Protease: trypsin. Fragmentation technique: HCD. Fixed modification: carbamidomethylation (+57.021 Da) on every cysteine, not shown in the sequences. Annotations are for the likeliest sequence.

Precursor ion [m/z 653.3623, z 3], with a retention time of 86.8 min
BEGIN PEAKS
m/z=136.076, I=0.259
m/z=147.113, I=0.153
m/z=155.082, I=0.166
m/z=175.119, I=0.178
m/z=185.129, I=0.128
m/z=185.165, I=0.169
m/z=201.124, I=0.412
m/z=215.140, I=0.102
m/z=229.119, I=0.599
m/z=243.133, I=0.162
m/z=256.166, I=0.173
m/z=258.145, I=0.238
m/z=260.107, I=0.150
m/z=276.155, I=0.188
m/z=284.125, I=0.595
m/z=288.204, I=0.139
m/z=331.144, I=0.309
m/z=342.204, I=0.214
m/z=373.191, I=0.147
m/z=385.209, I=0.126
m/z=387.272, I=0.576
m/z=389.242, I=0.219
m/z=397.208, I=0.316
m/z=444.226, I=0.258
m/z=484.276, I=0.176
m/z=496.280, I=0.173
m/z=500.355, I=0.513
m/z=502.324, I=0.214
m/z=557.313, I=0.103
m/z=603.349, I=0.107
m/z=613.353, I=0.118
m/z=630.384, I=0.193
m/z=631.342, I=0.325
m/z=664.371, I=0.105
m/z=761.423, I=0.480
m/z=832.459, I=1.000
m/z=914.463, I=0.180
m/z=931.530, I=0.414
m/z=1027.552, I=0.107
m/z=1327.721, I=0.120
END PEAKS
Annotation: [(832.459, "y7"), (229.119, "b2"), (284.125, "int PGE"), (761.423, "y6"), (931.530, "y8"), (201.124, "a2"), (631.342, "b6"), (397.208, "int PGEL"), (331.144, "int AMQ"), (444.226, "int AMQL"), (258.145, "y2-18"), (389.242, "y3"), (342.204, "b3"), (502.324, "y4"), (630.384, "y5"), (276.155, "y2"), (914.463, "b9"), (484.276, "b5"), (256.166, "int LAA"), (496.280, "int PGELV"), (155.082, "int PG"), (243.133, "int EL"), (147.113, "y1"), (260.107, "int MQ"), (373.191, "int MQL"), (185.129, "int LA"), (385.209, "int ELAA"), (1327.721, "y12"), (613.353, "y5-17"), (1027.552, "b10"), (603.349, "a6"), (664.371, "y12^2"), (215.140, "int EL-28")]
Sequence: VELAAFPGELVAMQLIEK (prob. 99%)
Modified residues: none
Chemical formula: C90H148N20O26S
Theoretical neutral mass: 1957.0594 Da
Matched intensity: 81%
Bonds covered: 13 of 17
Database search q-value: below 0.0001
Neutral mass: 1957.065 Da
Order taken from the database: V1-E2, P7-E9